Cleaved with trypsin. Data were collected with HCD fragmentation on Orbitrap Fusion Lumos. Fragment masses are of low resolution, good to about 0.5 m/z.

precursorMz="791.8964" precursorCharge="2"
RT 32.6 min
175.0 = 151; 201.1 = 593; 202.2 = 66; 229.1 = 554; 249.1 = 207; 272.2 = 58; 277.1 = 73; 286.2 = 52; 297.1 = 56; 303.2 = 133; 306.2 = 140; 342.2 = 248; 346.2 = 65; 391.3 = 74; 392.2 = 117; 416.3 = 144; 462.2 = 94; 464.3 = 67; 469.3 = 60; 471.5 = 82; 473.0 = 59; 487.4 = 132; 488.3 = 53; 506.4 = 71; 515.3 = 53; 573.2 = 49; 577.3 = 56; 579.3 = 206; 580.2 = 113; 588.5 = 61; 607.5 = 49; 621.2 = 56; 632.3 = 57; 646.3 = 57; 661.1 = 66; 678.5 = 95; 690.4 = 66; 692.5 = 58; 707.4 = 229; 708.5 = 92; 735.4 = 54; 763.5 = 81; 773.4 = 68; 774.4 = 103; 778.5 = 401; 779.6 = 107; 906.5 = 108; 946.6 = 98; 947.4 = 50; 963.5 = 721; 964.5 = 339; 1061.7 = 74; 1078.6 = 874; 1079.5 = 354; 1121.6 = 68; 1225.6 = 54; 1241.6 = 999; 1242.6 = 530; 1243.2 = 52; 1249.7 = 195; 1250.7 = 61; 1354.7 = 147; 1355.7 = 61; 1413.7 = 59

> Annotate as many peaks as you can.
y1 +R 175.0; y2 +Q 303.2; y3 +L 416.3; y4 +Y 579.3; y5 +Q 707.4; y6 +A 778.5; y7 +Q 906.5; y8 +G 963.5; y9 +D 1078.6; y10 +Y 1241.6; y11 +I 1354.7; b2 +DI 229.1; b3 +I 342.2; y2-NH3 286.2; y5-NH3 690.4; b4-H2O 487.4; a2 201.1; b4-H2O iso1 488.3; y5 iso1 708.5; y6 iso1 779.6; y8 iso1 964.5; y9 iso1 1079.5; y10 iso1 1242.6; y11 iso1 1355.7

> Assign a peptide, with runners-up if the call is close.
DIIYDGQAQYLQR (confidence 99%)

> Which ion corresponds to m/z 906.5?
What appears at m/z 906.5 is y7, namely the last 7 residues (QAQYLQR), charge 1+.

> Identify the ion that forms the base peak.
m/z 1241.6 = y10; the last 10 residues (YDGQAQYLQR), charge 1+.

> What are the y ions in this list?
y1, y2, y3, y4, y5, y6, y7, y8, y9, y10 and y11.